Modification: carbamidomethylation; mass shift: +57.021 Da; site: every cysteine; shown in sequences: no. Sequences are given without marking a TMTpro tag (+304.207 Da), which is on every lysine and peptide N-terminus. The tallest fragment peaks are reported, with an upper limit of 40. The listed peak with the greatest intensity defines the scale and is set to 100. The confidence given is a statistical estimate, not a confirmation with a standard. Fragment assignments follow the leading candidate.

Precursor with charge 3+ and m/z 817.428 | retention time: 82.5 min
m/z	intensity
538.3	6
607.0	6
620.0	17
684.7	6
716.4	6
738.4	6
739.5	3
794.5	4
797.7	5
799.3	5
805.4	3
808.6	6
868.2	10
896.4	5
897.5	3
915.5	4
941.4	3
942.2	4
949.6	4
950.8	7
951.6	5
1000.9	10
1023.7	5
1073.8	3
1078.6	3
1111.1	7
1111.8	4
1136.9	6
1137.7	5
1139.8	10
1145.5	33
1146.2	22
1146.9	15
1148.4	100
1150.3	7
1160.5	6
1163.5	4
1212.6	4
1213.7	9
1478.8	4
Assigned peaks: no assignments
Plausible peptides: unknown
Observed mass: 2449.262 Da

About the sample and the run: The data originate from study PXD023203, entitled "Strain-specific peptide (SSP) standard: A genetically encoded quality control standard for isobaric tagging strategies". The sample under study is from Mus musculus. Recorded for this sample: material: liver; mixed channels: liver from 8 mouse strains (129S1/SvImJ, A/J, C57BL/6J, CAST/EiJ, NOD/ShiLtJ, NZO/HlLtJ, PWK/PhJ, WSB/EiJ). Protease: trypsin. Which instrument and fragmentation? Orbitrap Eclipse and CID. MS2 resolution: low (0.5 m/z tolerance).